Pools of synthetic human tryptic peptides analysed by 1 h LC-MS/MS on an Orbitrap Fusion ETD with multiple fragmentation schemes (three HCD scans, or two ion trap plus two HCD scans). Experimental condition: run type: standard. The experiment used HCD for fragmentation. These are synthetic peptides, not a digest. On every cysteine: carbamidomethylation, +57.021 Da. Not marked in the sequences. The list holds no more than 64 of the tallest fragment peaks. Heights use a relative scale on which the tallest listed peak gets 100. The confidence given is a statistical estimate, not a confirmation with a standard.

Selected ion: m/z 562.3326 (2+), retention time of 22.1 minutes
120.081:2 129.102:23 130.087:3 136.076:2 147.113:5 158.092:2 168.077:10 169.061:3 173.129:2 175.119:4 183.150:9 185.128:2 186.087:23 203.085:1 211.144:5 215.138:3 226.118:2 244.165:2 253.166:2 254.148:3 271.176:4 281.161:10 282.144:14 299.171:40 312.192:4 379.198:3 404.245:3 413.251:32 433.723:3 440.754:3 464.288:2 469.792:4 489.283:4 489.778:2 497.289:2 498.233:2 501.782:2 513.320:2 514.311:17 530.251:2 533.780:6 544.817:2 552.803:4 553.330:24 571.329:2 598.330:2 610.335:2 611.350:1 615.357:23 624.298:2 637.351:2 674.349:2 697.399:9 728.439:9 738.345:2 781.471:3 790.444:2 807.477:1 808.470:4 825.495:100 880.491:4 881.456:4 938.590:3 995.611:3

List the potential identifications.
QGLPITPRNK (secure, 99%)

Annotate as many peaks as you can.
y7 825.495, b3 299.171, y7²⁺ 413.251, precursor-H2O²⁺ 553.330, y5 615.357, b2 186.087, y1-H2O 129.102, y4 514.311, b3-NH3 282.144, b3-H2O 281.161, b2-H2O 168.077, internal LP-CO 183.150, y6 728.439, y1 147.113, internal LP 211.144, b9²⁺ 489.283, y7-NH3 808.470, y8²⁺ 469.792, a3 271.176, internal PIT 312.192, b2-NH3 169.061, y7-H2O²⁺ 404.245, internal IT 215.138, y1-NH3 130.087, b4-NH3 379.198, y4-NH3 497.289, a2 158.092, y5-NH3 598.330, y7-H2O 807.477

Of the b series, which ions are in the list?
b2, b3 and b9.

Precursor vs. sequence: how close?
Error -0.3 ppm vs. calculated m/z 562.3327.